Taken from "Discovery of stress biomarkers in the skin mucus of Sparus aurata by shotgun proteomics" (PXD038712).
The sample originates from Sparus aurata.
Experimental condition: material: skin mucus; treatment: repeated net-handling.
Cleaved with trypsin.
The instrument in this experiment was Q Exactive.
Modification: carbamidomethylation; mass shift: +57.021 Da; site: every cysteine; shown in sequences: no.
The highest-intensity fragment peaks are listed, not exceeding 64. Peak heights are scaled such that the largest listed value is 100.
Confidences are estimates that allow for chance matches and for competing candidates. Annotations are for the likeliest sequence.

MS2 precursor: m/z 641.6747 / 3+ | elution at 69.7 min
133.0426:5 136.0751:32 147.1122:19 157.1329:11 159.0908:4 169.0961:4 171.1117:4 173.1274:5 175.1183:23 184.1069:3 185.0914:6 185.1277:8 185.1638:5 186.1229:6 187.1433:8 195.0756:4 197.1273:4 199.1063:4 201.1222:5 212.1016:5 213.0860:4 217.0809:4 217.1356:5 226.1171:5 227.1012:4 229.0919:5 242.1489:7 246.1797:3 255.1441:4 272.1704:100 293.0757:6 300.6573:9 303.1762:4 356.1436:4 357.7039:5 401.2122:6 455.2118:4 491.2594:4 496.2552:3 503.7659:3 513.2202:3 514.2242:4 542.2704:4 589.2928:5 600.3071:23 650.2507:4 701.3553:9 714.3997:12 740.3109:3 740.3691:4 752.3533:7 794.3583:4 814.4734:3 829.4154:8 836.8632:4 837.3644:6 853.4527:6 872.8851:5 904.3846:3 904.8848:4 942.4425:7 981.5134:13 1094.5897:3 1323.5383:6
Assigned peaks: 175.1183 (y1), 303.1762 (y3), 600.3071 (y6), 300.6573 (y6++), 701.3553 (y7), 829.4154 (y8), 242.1489 (b2), 542.2704 (b4), 740.3691 (b6), 853.4527 (b7), 981.5134 (b8), 491.2594 (b8++), 1094.5897 (b9), 136.0751 (immonium Y)
Proposed peptides:
#1 IQYHPTIQIQTPAEGAR | almost certain, 99%
Modifications: none | Intensity explained: 30% | Protein match: Uncharacterized LOC115567791 (LOC115567791, A0A671TF89) | Residues: 100-116 | Organism: Sparus aurata | Neutral mass: 1922.002 Da | Order not shown by the fragments: I1-Q2, Y3-H4, P5-T6, P12-E14, G15-A16